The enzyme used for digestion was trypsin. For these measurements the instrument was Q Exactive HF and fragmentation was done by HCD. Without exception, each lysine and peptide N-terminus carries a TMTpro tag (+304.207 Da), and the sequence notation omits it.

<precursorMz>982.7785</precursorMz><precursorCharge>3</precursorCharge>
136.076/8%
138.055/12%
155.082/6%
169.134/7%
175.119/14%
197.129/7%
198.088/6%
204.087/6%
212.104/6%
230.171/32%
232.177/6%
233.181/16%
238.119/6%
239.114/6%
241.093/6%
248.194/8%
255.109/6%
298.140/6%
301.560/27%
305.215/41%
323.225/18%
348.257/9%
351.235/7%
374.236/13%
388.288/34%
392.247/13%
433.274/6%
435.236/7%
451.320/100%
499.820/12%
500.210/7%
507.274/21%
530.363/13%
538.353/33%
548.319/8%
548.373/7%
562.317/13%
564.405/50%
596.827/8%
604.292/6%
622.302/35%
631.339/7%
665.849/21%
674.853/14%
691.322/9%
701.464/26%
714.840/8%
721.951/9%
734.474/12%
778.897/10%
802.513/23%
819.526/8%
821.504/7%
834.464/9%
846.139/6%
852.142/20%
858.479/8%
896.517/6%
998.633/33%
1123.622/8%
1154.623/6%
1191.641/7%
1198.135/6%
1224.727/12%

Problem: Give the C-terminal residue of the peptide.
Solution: Lysine, written K.

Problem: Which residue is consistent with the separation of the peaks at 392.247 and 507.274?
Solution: The interval measures 115.027 and matches aspartate (D), residue mass 115.027.

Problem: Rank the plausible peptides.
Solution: SDDS[+79.9663]KS[+79.9663]S[+79.9663]S[+79.9663]PEPVTHLK (confidence 0.98)

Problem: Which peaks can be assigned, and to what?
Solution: 451.320 -> y1+, 564.405 -> y2+, 701.464 -> y3+, 351.235 -> y3++, 802.513 -> y4+, 998.633 -> y6+, 499.820 -> y6++, 1224.727 -> y8+, 392.247 -> b1+, 507.274 -> b2+, 622.302 -> b3+, 604.292 -> b3-H2O+, 691.322 -> b4-H3PO4+, 1123.622 -> b5-H3PO4+, 562.317 -> b5-H3PO4++, 435.236 -> internal PVTH, 548.319 -> internal PVTHL, 305.215 -> whole tag

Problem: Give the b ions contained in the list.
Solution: b1, b2 and b3.

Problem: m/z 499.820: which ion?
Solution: m/z 499.820 represents y6++, namely the last 6 residues (PVTHLK), charge 2+.

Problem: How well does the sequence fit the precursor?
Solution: The mass error is +1.8 ppm, as the calculated m/z is 982.7768.

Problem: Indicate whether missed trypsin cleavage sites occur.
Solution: The enzyme failed to cut after K5, giving a count of 1.